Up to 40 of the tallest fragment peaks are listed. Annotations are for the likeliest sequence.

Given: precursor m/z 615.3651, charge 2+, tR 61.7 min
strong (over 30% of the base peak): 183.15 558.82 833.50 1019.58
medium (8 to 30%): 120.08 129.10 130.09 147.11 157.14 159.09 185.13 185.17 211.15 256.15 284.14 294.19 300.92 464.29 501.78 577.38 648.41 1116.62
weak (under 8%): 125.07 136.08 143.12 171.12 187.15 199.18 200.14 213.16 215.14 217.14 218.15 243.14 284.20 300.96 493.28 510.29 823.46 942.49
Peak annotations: 147.11: y1 +K | 294.19: y2 +F | 464.29: y4 +GL | 577.38: y5 +L | 648.41: y6 +A | 833.50: y8 +GQ | 1019.58: y9 +W | 510.29: y9^2 | 558.82: y10^2 +P | 211.15: b2 +LP | 823.46: b8 | 129.10: y1-H2O | 130.09: y1-NH3 | 501.78: y9-NH3^2 | 183.15: a2 | 143.12: int LG-CO | 157.14: int AL-CO | 171.12: int LG | 185.13: int AL | 256.15: int PW-CO | 284.14: int PW | 284.20: int LGL | 120.08: imm(F) | 159.09: imm(W)
Suggested sequence: LPWGQALGLFK
Probability correct: 0.99
Modifications: none
Share of listed intensity explained: 83%
Backbone bonds with an ion: 9 of 10
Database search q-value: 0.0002
Source protein: DNA alkylation repair protein (RAK27_10660, A0AAW9K4K0)
Neutral mass: 1228.716 Da
Residues the ladder does not order: G4-Q5

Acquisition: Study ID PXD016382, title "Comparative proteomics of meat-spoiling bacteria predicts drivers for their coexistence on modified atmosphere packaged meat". Sample conditions: material: bacterial cells; medium: meat simulation medium; time: exponential growth phase. The peptides come from proteins digested with trypsin. Instrument used: Q Exactive HF-X. Fragmentation used: HCD.